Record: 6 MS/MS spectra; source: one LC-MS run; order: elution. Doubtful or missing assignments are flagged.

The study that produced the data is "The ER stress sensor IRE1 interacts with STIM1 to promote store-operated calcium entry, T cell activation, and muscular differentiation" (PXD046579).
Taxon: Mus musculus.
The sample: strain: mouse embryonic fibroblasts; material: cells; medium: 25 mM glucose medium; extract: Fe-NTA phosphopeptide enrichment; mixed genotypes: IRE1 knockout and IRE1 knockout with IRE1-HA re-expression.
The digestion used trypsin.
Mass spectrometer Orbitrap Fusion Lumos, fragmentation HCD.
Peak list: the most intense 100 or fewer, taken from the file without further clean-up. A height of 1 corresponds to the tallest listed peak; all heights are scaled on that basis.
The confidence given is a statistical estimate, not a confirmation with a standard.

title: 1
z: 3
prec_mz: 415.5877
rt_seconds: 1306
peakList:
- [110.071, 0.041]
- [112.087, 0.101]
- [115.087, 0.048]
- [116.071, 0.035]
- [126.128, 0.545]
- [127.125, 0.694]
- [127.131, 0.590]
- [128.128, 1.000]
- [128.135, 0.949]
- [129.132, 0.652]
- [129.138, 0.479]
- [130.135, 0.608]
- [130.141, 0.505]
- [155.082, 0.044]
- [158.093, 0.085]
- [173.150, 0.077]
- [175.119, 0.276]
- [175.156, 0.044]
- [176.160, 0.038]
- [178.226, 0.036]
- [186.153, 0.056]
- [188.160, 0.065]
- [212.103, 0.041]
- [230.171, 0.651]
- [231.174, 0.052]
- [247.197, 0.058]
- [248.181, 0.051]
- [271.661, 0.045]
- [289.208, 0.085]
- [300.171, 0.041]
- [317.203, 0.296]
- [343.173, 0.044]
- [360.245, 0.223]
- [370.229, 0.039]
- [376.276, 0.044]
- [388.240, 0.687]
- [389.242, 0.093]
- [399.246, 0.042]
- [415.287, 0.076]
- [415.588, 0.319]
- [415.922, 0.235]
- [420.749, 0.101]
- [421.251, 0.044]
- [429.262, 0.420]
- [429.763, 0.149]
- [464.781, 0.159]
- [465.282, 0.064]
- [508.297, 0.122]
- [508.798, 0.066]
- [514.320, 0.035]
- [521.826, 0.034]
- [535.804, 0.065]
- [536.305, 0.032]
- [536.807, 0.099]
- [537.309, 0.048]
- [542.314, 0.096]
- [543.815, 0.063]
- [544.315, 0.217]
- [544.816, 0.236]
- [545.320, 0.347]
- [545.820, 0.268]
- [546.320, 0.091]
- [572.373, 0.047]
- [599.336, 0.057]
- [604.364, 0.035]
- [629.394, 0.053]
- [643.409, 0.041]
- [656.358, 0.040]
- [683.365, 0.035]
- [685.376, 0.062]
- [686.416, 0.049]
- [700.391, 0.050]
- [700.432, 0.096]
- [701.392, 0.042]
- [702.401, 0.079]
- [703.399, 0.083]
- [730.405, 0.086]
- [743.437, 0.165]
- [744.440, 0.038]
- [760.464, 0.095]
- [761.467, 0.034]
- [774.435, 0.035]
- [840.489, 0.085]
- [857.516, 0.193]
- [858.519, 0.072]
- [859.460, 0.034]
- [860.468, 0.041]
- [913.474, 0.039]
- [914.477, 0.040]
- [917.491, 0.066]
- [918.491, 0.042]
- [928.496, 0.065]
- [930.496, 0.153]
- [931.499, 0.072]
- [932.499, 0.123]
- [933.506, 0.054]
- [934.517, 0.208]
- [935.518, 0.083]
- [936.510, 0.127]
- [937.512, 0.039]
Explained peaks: 112.087 is imm. R-17; 126.128 is reporter ion; 127.125 is reporter ion; 127.131 is reporter ion; 128.128 is reporter ion; 128.135 is reporter ion; 129.132 is reporter ion; 129.138 is reporter ion; 130.135 is reporter ion; 130.141 is reporter ion; 155.082 is PG internal; 158.093 is y1-17; 175.119 is y1; 212.103 is PGG internal; 230.171 is intact tag; 231.174 is intact tag 13C; 289.208 is a1; 317.203 is b1; 360.245 is a2; 370.229 is b2-18; 388.240 is b2; 389.242 is b2 13C; 415.287 is GK[+229.1629] internal; 415.588 is precursor^3; 415.922 is precursor^3 13C; 420.749 is y7-17^2; 421.251 is y7-17^2 13C; 429.262 is y7^2; 429.763 is y7^2 13C; 464.781 is y8^2; 465.282 is y8^2 13C; 514.320 is a4; 542.314 is b4; 572.373 is y3-17; 599.336 is b5; 629.394 is y4-17; 656.358 is b6; 686.416 is y5-17; 743.437 is y6-17; 744.440 is y6-17 13C; 760.464 is y6; 761.467 is y6 13C; 840.489 is y7-17; 857.516 is y7; 858.519 is y7 13C
Call: [+229.1629]-SAPGGGGK[+229.1629]R (confident)
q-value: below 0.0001
Protein's organism: Mus musculus
Neutral mass: 1243.741 Da
Residues whose order the peaks leave open: G7-K8

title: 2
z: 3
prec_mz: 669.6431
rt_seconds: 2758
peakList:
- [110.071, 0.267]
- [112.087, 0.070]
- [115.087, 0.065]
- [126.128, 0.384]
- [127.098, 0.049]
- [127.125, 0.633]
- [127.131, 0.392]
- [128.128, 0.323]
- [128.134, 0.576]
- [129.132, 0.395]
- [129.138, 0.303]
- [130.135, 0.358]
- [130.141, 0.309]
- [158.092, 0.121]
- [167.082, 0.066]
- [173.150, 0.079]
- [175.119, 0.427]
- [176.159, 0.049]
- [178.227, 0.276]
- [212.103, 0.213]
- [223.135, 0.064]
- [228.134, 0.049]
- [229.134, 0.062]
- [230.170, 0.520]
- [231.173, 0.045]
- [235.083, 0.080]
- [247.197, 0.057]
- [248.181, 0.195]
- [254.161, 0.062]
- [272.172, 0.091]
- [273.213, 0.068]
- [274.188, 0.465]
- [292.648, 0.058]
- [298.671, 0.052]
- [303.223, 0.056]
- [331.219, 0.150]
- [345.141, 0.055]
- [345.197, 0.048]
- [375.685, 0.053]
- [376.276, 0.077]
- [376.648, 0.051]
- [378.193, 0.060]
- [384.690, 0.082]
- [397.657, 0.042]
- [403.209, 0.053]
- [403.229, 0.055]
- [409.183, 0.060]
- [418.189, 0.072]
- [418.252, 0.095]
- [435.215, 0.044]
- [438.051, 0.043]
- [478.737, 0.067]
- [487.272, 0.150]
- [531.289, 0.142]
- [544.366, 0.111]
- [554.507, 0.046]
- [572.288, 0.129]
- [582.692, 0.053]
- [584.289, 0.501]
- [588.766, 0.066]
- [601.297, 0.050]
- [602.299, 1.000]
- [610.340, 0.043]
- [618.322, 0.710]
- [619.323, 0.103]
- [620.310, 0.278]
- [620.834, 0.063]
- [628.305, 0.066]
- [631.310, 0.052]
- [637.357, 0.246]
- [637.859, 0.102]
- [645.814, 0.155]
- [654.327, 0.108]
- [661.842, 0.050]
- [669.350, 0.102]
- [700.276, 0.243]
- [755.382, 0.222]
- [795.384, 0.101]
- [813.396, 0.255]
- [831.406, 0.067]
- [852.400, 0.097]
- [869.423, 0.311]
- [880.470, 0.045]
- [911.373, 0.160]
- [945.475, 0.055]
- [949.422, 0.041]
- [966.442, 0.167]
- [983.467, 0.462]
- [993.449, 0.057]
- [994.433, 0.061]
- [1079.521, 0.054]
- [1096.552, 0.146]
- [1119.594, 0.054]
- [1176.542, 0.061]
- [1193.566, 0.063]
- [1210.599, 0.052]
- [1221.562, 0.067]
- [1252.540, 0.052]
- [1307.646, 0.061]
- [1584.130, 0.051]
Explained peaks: 110.071 is imm. H; 112.087 is imm. R-17; 126.128 is reporter ion; 127.125 is reporter ion; 127.131 is reporter ion; 128.128 is reporter ion; 128.134 is reporter ion; 129.132 is reporter ion; 129.138 is reporter ion; 130.135 is reporter ion; 130.141 is reporter ion; 158.092 is y1-17; 175.119 is y1; 212.103 is PN internal; 228.134 is NL internal; 230.170 is intact tag; 231.173 is intact tag 13C; 274.188 is y2; 303.223 is a1; 331.219 is b1; 345.141 is SQE internal; 378.193 is y6^2; 403.229 is y3; 418.252 is b2; 435.215 is y7^2; 487.272 is b3-98; 531.289 is y4; 601.297 is y5-17; 602.299 is b4-98; 618.322 is y5; 619.323 is y5 13C; 645.814 is y11-17^2; 654.327 is y11^2; 700.276 is b4; 755.382 is y6; 813.396 is b6-98; 852.400 is y7-17; 869.423 is y7; 911.373 is b6; 966.442 is y8-17; 983.467 is y8; 1079.521 is y9-17; 1096.552 is y9; 1193.566 is y10-17; 1210.599 is y10; 1252.540 is b9; 1307.646 is y11
Call: [+229.1629]-TSS[+79.9663]DPNLNNHSQEVR (fairly confident)
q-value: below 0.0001
Protein's organism: Mus musculus
Neutral mass: 2005.907 Da
Residues whose order the peaks leave open: S3-D4

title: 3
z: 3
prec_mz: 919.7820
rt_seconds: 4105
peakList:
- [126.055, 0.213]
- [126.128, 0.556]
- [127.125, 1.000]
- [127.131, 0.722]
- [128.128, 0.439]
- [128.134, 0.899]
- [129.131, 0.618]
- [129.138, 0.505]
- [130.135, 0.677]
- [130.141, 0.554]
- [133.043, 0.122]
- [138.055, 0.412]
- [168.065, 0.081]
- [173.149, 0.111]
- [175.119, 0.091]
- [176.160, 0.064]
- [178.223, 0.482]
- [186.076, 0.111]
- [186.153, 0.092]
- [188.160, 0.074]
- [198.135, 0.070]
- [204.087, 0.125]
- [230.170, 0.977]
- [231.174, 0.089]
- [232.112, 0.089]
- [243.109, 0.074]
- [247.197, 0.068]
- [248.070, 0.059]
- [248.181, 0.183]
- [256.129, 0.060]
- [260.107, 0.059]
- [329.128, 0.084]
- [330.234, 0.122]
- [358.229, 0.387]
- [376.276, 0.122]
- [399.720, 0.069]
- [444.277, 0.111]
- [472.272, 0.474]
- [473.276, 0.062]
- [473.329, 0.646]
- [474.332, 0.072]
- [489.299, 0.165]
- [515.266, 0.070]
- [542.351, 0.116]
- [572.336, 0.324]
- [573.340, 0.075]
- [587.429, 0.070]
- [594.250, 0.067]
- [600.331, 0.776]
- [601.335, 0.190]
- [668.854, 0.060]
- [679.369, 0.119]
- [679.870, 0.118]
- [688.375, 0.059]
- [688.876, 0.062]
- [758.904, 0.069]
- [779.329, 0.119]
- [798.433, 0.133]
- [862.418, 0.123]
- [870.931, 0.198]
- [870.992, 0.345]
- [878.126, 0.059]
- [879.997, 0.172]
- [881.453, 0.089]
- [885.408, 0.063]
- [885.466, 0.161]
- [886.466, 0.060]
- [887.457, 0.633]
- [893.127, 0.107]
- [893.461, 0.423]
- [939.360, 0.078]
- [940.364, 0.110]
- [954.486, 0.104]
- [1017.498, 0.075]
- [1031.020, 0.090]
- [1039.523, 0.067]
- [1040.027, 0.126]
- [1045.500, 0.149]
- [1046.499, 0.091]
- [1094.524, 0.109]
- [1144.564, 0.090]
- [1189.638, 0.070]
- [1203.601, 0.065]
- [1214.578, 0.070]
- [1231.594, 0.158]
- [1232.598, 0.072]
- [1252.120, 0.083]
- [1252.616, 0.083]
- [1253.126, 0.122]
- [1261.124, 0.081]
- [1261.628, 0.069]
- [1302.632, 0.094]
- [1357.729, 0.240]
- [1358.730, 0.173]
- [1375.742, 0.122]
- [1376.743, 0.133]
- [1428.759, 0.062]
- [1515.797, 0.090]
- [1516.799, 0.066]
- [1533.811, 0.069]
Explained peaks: 126.128 is reporter ion; 127.125 is reporter ion; 127.131 is reporter ion; 128.128 is reporter ion; 128.134 is reporter ion; 129.131 is reporter ion; 129.138 is reporter ion; 130.135 is reporter ion; 130.141 is reporter ion; 133.043 is imm. C(cam); 230.170 is intact tag; 231.174 is intact tag 13C; 256.129 is SAP internal; 330.234 is a1; 358.229 is b1; 376.276 is y1; 444.277 is a2; 472.272 is b2; 473.276 is b2 13C; 473.329 is y2; 474.332 is y2 13C; 542.351 is y3-18; 572.336 is a3; 573.340 is a3 13C; 600.331 is b3; 601.335 is b3 13C; 679.369 is b4-18; 798.433 is b5; 885.466 is b6; 886.466 is b6 13C; 1017.498 is a7; 1045.500 is b7; 1046.499 is b7 13C; 1144.564 is b8; 1189.638 is y9-98; 1203.601 is a9; 1214.578 is b9-17; 1231.594 is b9; 1232.598 is b9 13C; 1302.632 is b10; 1357.729 is y11-98; 1358.730 is y11-98 13C; 1428.759 is y12-98; 1515.797 is y13-98; 1516.799 is y13-98 13C
Call: [+229.1629]-QNQPTSC[+57.0215]VSAPAS[+79.9663]SETSRSPK[+229.1629] (leaning) / [+229.1629]-QNQPTSC[+57.0215]VSAPASSETSRS[+79.9663]PK[+229.1629] (doubtful)
Protein's organism: Mus musculus
Neutral mass: 2756.324 Da

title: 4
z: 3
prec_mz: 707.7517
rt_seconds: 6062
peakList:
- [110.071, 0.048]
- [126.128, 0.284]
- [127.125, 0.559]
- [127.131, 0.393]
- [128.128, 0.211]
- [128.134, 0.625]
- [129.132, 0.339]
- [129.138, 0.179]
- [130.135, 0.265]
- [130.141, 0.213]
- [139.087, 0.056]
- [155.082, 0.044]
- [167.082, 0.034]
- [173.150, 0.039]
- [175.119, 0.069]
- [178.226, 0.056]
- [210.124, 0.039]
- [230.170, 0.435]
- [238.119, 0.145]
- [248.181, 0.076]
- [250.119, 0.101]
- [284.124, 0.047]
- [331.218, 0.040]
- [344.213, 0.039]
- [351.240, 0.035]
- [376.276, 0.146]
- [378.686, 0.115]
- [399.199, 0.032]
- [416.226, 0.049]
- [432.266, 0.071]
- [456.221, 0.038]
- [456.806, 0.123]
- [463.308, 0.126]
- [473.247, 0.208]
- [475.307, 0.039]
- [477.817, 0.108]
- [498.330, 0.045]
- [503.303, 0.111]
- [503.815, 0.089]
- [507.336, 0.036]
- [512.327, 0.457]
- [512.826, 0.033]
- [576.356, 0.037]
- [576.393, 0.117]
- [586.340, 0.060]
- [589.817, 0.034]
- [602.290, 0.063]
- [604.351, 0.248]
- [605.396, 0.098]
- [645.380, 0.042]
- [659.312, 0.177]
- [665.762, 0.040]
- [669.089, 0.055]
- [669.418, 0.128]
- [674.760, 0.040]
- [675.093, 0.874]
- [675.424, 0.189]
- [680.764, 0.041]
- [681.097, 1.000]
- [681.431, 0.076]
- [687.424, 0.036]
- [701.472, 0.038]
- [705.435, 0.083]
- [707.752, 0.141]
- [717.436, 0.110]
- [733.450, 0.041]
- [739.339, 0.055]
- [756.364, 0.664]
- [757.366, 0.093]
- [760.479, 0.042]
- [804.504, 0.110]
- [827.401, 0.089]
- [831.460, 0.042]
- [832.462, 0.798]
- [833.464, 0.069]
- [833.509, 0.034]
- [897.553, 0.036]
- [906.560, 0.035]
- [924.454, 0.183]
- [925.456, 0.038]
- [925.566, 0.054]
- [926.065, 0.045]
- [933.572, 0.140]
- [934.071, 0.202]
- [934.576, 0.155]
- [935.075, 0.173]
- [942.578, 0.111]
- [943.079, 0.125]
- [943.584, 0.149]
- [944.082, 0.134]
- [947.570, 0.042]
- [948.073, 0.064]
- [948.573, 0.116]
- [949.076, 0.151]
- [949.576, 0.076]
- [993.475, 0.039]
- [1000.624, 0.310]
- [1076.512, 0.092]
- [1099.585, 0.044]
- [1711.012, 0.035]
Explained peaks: 126.128 is reporter ion; 127.125 is reporter ion; 127.131 is reporter ion; 128.128 is reporter ion; 128.134 is reporter ion; 129.132 is reporter ion; 129.138 is reporter ion; 130.135 is reporter ion; 130.141 is reporter ion; 230.170 is intact tag; 344.213 is b1; 351.240 is b2^2; 376.276 is y1; 463.308 is y2; 477.817 is b4^2; 512.327 is b5-98^2; 512.826 is b5-98^2 13C; 576.393 is y3; 675.093 is precursor-98^3; 675.424 is precursor-98^3 13C; 687.424 is y4-18; 701.472 is b2; 705.435 is y4; 707.752 is precursor^3; 804.504 is y5; 1000.624 is y7
Call: [+229.1629]-NK[+229.1629]PRS[+79.9663]PVVELSK[+229.1629] (confident)
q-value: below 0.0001
Protein's organism: Mus musculus
Neutral mass: 2120.233 Da
Residues whose order the peaks leave open: P3-R4, P6-V7

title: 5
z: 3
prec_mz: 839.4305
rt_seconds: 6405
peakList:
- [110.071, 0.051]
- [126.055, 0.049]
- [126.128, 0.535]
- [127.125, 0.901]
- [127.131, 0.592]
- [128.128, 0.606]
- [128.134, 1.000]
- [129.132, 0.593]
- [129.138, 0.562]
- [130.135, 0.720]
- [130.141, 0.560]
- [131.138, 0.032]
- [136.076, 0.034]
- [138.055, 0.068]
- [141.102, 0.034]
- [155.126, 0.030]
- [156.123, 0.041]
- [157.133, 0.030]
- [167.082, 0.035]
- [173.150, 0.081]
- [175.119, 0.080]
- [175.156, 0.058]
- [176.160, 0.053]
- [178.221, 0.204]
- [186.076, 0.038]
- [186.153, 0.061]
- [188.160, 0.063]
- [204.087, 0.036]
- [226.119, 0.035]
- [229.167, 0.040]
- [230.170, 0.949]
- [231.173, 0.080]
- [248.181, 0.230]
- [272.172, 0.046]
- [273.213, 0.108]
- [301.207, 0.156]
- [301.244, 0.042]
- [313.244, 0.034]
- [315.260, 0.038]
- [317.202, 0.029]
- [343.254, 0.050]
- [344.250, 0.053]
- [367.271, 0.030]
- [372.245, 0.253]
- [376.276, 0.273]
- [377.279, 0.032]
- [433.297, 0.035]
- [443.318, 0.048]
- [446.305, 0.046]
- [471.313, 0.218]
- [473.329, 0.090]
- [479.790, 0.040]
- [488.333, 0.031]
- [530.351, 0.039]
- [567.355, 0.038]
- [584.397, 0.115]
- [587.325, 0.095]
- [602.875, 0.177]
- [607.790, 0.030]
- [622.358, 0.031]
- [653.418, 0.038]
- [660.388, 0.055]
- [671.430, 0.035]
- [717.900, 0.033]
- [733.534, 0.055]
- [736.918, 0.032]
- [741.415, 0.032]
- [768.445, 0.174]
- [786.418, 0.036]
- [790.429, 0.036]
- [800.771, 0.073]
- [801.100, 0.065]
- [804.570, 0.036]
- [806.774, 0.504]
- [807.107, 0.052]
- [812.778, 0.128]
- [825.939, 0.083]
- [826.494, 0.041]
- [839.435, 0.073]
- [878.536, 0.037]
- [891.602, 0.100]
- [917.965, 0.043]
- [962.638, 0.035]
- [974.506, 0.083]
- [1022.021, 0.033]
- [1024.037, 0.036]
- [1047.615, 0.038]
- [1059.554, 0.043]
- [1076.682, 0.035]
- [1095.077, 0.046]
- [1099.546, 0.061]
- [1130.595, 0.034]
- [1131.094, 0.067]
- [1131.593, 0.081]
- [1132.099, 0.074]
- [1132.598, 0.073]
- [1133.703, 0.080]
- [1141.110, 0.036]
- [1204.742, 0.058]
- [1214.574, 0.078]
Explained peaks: 126.128 is reporter ion; 127.125 is reporter ion; 127.131 is reporter ion; 128.128 is reporter ion; 128.134 is reporter ion; 129.132 is reporter ion; 129.138 is reporter ion; 130.135 is reporter ion; 130.141 is reporter ion; 131.138 is reporter ion; 230.170 is intact tag; 231.173 is intact tag 13C; 273.213 is a1; 301.207 is b1; 344.250 is a2; 367.271 is y2^2; 372.245 is b2; 376.276 is y1; 377.279 is y1 13C; 443.318 is a3; 446.305 is y4^2; 471.313 is b3; 567.355 is y7^2; 584.397 is b4; 602.875 is y8^2; 653.418 is b5-98; 660.388 is y9^2; 717.900 is y10^2; 733.534 is y2; 768.445 is b6-98; 804.570 is y3; 806.774 is precursor-98^3; 807.107 is precursor-98^3 13C; 825.939 is y12^2; 839.435 is precursor^3; 891.602 is y4; 917.965 is y14-98^2; 962.638 is y5; 974.506 is y15-98^2; 1022.021 is b17-98^2; 1024.037 is y16-98^2; 1059.554 is y17-98^2; 1076.682 is y6; 1099.546 is b9-98; 1133.703 is y7; 1204.742 is y8; 1214.574 is b10-98
Call: [+229.1629]-AAVLS[+79.9663]DSEDDAGNASAK[+229.1629]K[+229.1629] (leaning) / [+229.1629]-AAVLSDS[+79.9663]EDDAGNASAK[+229.1629]K[+229.1629] (doubtful)
Protein's organism: Mus musculus
Neutral mass: 2515.270 Da

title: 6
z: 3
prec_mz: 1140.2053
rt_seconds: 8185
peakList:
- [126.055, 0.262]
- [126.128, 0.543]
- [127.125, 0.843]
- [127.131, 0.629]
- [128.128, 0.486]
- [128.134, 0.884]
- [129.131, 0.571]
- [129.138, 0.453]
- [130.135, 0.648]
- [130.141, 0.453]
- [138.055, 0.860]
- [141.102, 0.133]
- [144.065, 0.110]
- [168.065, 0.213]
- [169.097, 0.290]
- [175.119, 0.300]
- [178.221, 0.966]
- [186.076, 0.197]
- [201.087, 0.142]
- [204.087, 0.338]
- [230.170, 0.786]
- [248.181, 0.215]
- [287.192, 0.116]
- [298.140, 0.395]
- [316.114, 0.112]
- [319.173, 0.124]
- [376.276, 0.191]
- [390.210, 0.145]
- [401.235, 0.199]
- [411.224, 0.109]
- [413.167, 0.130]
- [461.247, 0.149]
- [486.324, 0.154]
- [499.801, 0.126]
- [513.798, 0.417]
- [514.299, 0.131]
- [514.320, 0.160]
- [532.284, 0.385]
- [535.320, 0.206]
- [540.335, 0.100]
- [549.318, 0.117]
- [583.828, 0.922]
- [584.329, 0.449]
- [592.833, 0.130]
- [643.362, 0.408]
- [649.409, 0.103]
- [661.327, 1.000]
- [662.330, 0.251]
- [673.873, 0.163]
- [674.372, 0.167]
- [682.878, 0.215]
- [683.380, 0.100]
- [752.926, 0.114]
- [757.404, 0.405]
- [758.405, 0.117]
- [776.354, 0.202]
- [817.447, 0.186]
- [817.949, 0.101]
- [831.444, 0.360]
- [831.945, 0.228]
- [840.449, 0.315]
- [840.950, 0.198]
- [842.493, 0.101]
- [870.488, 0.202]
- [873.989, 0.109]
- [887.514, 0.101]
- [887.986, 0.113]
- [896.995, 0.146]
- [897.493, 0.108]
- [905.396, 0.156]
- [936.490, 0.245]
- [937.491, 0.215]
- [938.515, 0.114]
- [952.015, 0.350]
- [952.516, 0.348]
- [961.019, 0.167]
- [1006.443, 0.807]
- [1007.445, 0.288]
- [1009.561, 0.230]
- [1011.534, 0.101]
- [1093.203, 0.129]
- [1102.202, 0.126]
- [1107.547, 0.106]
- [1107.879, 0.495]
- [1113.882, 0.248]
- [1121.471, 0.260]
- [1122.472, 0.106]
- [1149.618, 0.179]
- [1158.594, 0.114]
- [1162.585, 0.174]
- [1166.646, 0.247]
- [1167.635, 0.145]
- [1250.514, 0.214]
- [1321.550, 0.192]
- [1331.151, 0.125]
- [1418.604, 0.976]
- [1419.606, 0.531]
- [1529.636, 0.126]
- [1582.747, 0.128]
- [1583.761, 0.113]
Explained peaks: 126.128 is reporter ion; 127.125 is reporter ion; 127.131 is reporter ion; 128.128 is reporter ion; 128.134 is reporter ion; 129.131 is reporter ion; 129.138 is reporter ion; 130.135 is reporter ion; 130.141 is reporter ion; 141.102 is PA-28 internal; 169.097 is PA internal; 175.119 is y1; 201.087 is AE internal; 230.170 is intact tag; 287.192 is b1; 298.140 is PAE internal; 316.114 is AED internal; 319.173 is y3; 390.210 is y4; 401.235 is b2; 411.224 is PAEL internal; 413.167 is PAED internal; 461.247 is y5; 486.324 is a3; 513.798 is b7^2; 514.299 is b7^2 13C; 514.320 is b3; 532.284 is y6; 549.318 is b8^2; 583.828 is b9-18^2; 584.329 is b9-18^2 13C; 592.833 is b9^2; 643.362 is b4; 661.327 is y7; 662.330 is y7 13C; 682.878 is b11-98^2; 683.380 is b11-98^2 13C; 757.404 is b5; 758.405 is b5 13C; 776.354 is y8; 831.444 is b14-98^2; 831.945 is b14-98^2 13C; 842.493 is a6; 870.488 is b6; 887.986 is b15-98^2; 905.396 is y9; 952.015 is b16-98^2; 952.516 is b16-98^2 13C; 1006.443 is y10; 1007.445 is y10 13C; 1009.561 is b7-17; 1107.547 is precursor-98^3; 1121.471 is y11; 1122.472 is y11 13C; 1166.646 is b9-18; 1167.635 is b9-17; 1250.514 is y12; 1321.550 is y13; 1418.604 is y14; 1419.606 is y14 13C; 1529.636 is y15-17
Call: [+229.1629]-GNLENLRASPT[+79.9663]PAELQPAEDTEDEAAAGSR (leaning) / [+229.1629]-GNLENLRAS[+79.9663]PTPAELQPAEDTEDEAAAGSR (doubtful)
Protein's organism: Mus musculus
Neutral mass: 3417.594 Da